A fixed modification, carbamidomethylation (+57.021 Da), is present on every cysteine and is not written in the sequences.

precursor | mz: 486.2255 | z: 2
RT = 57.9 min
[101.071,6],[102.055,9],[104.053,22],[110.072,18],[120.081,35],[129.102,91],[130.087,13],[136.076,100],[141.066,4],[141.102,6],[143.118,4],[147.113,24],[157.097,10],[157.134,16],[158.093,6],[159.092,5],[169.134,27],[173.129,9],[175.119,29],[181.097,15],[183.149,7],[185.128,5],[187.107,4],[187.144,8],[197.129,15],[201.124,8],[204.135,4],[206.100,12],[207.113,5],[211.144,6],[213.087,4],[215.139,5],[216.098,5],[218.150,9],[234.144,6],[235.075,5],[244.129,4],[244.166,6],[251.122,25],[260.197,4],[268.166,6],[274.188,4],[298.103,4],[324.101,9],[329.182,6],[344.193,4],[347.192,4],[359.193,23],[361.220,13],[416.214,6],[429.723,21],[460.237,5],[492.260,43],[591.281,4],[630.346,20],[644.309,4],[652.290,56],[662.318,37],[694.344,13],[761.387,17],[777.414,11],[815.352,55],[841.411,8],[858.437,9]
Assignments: {"104.053": "Imm-M", "129.102": "a2", "136.076": "Imm-Y", "157.097": "b2", "158.093": "y1-NH3", "175.119": "y1", "187.107": "int. SV", "274.188": "y2", "324.101": "int. YC", "344.193": "y3-NH3", "361.220": "y3", "492.260": "y4", "652.290": "y5", "815.352": "y6"}
Ranked matches: {"GVYCMSVR": "99%"}
Mods: only the fixed ones | Calculated monoisotopic mass: 970.4365 Da | Mass error: -0.0 ppm | Share of listed intensity explained: 46% | Cleavages seen: 6 of 7 | Residues whose order the peaks leave open: G1-V2

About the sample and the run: The origin of the sample is Dreissena rostriformis bugensis. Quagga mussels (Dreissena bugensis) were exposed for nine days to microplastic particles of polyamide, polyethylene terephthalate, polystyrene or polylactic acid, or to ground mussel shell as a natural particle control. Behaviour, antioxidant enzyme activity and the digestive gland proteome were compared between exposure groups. For digestion, trypsin was used. Run on Q Exactive HF-X.